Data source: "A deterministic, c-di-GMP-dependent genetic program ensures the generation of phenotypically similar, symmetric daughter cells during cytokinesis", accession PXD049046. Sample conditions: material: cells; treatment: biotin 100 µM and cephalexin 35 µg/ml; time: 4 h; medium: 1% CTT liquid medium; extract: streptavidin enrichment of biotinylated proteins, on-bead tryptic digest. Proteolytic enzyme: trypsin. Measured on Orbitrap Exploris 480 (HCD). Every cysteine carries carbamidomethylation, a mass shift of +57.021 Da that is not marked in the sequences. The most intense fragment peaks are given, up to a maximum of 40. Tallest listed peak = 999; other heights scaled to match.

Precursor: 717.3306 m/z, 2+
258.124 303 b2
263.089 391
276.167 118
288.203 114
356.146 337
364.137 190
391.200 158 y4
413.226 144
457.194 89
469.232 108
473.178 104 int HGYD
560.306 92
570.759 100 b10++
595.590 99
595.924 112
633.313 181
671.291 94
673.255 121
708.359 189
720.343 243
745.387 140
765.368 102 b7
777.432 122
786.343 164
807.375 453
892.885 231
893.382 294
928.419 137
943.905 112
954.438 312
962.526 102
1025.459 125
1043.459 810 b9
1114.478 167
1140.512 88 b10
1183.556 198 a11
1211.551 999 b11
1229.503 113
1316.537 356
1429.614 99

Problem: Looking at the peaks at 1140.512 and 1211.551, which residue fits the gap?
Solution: That is a gap of 71.039, so it matches alanine (A) (residue mass 71.037).

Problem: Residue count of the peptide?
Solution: It contains 13 residues.

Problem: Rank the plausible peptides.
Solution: AWLAEHGYDPAFG
Conf.: firm

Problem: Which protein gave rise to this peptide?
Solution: ATP-dependent Clp protease ATP-binding subunit ClpA (clpA, A0A7Y4MV05), residues 701 to 713; it is shared, with other genes numbering 1.

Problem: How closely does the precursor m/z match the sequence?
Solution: Since the calculated m/z is 717.3279, the error works out to +3.8 ppm.

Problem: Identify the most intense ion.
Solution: m/z 1211.551 is assigned as b11, that is, the first 11 residues (AWLAEHGYDPA), charge 1+.